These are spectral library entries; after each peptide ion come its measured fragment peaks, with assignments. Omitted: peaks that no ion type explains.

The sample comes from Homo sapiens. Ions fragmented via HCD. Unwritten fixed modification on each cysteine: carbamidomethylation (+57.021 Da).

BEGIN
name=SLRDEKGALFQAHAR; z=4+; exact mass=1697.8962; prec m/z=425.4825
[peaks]
110.072, 16 H immonium | 112.088, 4 R-NH3 immonium | 120.081, 55 F immonium | 129.067, 4 int GA | 158.093, 4 y1-NH3 | 173.129, 36 a2 |
175.120, 30 y1 | 192.112, 17 y3++ | 201.124, 8 b2 | 209.104, 17 int AH | 227.630, 5 y4++ | 229.130, 5 y2-NH3 |
233.166, 14 int LF-CO | 242.151, 17 int GAL | 246.157, 36 y2 | 261.160, 4 int LF | 272.136, 8 int RD | 276.135, 12 int FQ |
283.147, 11 y5-NH3++ | 340.199, 4 b3-NH3 | 357.226, 19 b3 | 366.190, 7 y3-NH3 | 383.216, 50 y3 | 384.705, 8 b7-H2O++ |
389.220, 4 int LFQ | 393.710, 4 b7++ | 421.737, 12 y7++ | 429.229, 5 b8++ | 437.225, 6 y4-NH3 | 454.254, 83 y4 |
472.253, 100 b4 | 485.769, 17 b9++ | 529.275, 12 int RDEK | 565.287, 29 y5-NH3 | 573.301, 25 a5 | 582.313, 51 y5 |
601.295, 23 b5 | 842.466, 6 y7
END
Assignment confidence: almost certain, 99%

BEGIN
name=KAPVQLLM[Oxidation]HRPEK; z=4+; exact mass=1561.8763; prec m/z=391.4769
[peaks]
110.072, 52 H immonium | 129.103, 55 y1-H2O | 130.086, 9 y1-NH3 | 147.113, 28 y1 | 182.129, 23 b2-H2O | 183.113, 29 b2-NH3 |
262.663, 14 b5++ | 280.166, 34 b3-NH3 | 297.192, 36 b3 | 325.187, 28 int PVQ | 333.688, 23 y5++ | 373.210, 31 y3 |
375.209, 24 y6-CH4SO++ | 379.235, 21 b4-NH3 | 396.263, 66 b4 | 407.208, 42 y6++ | 431.750, 47 y7-CH4SO++ | 455.254, 16 y11+++ |
463.748, 71 y7++ | 488.293, 57 y8-CH4SO++ | 507.290, 14 b5-NH3 | 520.293, 100 y8++ | 524.319, 21 b5 | 529.314, 28 y4 |
575.316, 23 y9-H2O++ | 575.808, 99 y9-NH3++ | 584.327, 9 y9++ | 648.366, 9 y5-H2O | 666.367, 48 y5 | 749.409, 23 y6-CH4SO |
813.402, 22 y6
END
Assignment confidence: almost certain, 99%

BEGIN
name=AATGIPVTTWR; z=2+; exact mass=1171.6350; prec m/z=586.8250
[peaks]
115.086, 1 a2 | 143.082, 3 b2 | 159.076, 1 int TG | 169.134, 2 int PV-CO | 175.119, 2 y1 | 183.149, 1 int IP-CO |
197.128, 2 int PV | 211.144, 3 int IP | 212.103, 2 int ATG-H2O | 230.114, 1 int ATG | 244.129, 2 b3 | 272.160, 2 int TGI |
283.140, 14 b4-H2O | 298.175, 3 int PVT | 301.150, 8 b4 | 343.198, 3 int ATGI | 369.212, 3 int TGIP | 380.211, 7 y6++ |
386.239, 8 a5 | 396.224, 5 b5-H2O | 414.235, 4 b5 | 563.294, 5 y4 | 662.364, 2 y5 | 741.405, 1 y6-H2O |
742.388, 3 y6-NH3 | 759.414, 100 y6 | 872.498, 3 y7 | 929.521, 5 y8 | 1030.565, 3 y9
END
Assignment confidence: almost certain, 99%

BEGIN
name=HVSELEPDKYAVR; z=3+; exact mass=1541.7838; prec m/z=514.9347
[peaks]
110.071, 100 H immonium | 136.075, 21 Y immonium | 143.118, 23 int AV-CO | 158.092, 10 y1-NH3 | 171.112, 20 int AV | 175.119, 56 y1 |
185.092, 13 int PD-CO | 189.086, 9 int SE-CO | 209.139, 54 a2 | 213.087, 11 int PD | 215.139, 9 int EL-CO | 217.082, 24 int SE |
235.107, 7 int YA | 237.134, 44 b2 | 243.133, 10 int EL | 244.129, 8 int DK | 257.160, 7 y2-NH3 | 345.224, 19 y3 |
435.197, 8 b4-H2O | 453.208, 26 b4 | 508.287, 43 y4 | 538.295, 12 a5 | 566.294, 15 b5 | 636.382, 43 y5 |
695.336, 8 b6 | 751.408, 24 y6 | 848.462, 48 y7
END
Assignment confidence: almost certain, 99%